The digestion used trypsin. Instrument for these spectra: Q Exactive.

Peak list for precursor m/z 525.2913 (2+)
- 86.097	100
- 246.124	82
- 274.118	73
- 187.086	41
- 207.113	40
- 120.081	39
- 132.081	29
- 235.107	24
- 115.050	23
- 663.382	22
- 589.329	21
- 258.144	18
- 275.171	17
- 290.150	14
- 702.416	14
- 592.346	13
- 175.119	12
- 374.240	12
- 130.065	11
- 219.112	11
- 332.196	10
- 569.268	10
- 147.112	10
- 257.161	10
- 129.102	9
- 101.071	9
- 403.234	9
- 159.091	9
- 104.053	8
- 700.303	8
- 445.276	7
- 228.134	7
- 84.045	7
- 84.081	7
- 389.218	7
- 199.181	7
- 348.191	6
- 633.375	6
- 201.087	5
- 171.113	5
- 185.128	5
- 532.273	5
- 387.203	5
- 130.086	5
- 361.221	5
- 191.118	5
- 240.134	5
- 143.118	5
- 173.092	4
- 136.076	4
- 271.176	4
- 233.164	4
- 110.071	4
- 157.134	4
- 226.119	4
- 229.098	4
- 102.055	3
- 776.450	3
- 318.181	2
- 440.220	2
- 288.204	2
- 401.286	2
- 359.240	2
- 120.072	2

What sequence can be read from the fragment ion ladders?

The precursor ion (m/z 525.2913, charge 2+) has a neutral mass of 1048.568 Da.

y series, C-terminal residue first, counted from water plus a proton (19.018):
y1 147.112: +128.094 = K
y2 275.171: +128.059 = Q
y3 374.240: +99.069 = V
y4 445.276: +71.036 = A
y5 592.346: +147.070 = F
y6 663.382: +71.036 = A
From the last y ion to the whole peptide (MH+): 386.19 = a gap, not read here

Reading the b ions from the N-terminus, with a proton (1.007) as the start:
b2 274.118: +273.111 = tentatively S + W, order unknown
b3 387.203: +113.085 = L/I

That gives <gap 273.111>LAFAVQK; these steps do not settle the rest. Each L may be isoleucine.

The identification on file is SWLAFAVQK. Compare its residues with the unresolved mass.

273.111 Da is SW, whose residues add up to 273.111.
Whole peptide: calculated 1048.571 Da, measured 1048.568.

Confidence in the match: 99%
Assigned peaks: 86.097 Imm-L/I | 246.124 a2 | 274.118 b2 | 120.081 Imm-F | 663.382 y6 | 258.144 y2-NH3 | 275.171 y2 | 290.150 AFA internal | 592.346 y5 | 374.240 y3 | 219.112 AF internal | 332.196 y6 2+ | 147.112 y1 | 257.161 y2-H2O | 129.102 y1-H2O | 101.071 Imm-Q | 403.234 LAFA internal | 159.091 Imm-W | 445.276 y4 | 228.134 VQ internal | 84.045 Imm-Q-NH3 | 84.081 Imm-K-NH3 | 389.218 AFAV internal | 171.113 AV internal | 185.128 LA internal | 387.203 b3 | 130.086 y1-NH3 | 191.118 AF-CO internal | 143.118 AV-CO internal | 157.134 LA-CO internal | 318.181 FAV internal